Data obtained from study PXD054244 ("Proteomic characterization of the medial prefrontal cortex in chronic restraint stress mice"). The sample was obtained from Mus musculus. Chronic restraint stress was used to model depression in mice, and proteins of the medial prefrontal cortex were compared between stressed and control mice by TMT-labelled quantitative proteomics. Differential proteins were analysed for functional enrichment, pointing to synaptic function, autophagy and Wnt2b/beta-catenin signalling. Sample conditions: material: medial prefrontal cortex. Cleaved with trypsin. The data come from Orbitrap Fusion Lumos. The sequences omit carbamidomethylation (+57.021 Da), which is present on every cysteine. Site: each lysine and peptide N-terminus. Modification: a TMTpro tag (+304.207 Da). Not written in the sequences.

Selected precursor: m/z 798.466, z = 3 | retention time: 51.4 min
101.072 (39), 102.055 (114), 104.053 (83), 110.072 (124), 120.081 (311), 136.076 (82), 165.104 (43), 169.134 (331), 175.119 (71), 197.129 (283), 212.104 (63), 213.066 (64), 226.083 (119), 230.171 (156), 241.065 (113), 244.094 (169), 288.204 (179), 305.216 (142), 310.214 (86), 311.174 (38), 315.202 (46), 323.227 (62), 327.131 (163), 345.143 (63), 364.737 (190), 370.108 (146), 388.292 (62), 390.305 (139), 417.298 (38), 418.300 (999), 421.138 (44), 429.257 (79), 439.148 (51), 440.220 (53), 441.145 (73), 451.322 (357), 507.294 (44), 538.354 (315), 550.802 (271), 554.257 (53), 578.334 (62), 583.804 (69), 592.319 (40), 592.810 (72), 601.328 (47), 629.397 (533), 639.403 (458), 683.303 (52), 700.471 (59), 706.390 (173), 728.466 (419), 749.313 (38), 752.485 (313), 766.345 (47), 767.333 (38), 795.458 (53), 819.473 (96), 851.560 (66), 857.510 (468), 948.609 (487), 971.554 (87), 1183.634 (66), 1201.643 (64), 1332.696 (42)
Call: IPNVENETMIPVLTSK [99%]
Molecular formula: C94[13C]14H183N21[15N]4O32S; Theoretical neutral mass: 2392.3533 Da; From protein: Calcium-transporting ATPase type 2C member 1 (Atp2c1, Q80XR2); Position in protein: 9-24; Protein's organism: Mus musculus
Peak assignments:
101.072 39 none
102.055 114 imm. E
104.053 83 imm. M
110.072 124 none
120.081 311 none
136.076 82 none
165.104 43 none
169.134 331 int. PV-CO
175.119 71 none
197.129 283 int. PV
212.104 63 int. PN
213.066 64 none
226.083 119 int. EN-H2O
230.171 156 none
241.065 113 none
244.094 169 int. EN
288.204 179 none
305.216 142 cleaved tag
310.214 86 int. IPV
311.174 38 int. PNV
315.202 46 none
323.227 62 none
327.131 163 int. NET-H2O
345.143 63 int. NET
364.737 190 none
370.108 146 none
388.292 62 none
390.305 139 a1
417.298 38 none
418.300 999 b1
421.138 44 none
429.257 79 none
439.148 51 none
440.220 53 int. PNVE
441.145 73 none
451.322 357 y1
507.294 44 none
538.354 315 y2
550.802 271 none
554.257 53 int. PNVEN
578.334 62 none
583.804 69 none
592.319 40 none
592.810 72 none
601.328 47 none
629.397 533 b3
639.403 458 y3
683.303 52 int. PNVENE
700.471 59 a4
706.390 173 none
728.466 419 b4
749.313 38 none
752.485 313 y4
766.345 47 none
767.333 38 none
795.458 53 none
819.473 96 none
851.560 66 y5
857.510 468 b5
948.609 487 y6
971.554 87 b6
1183.634 66 b8-H2O
1201.643 64 b8
1332.696 42 b9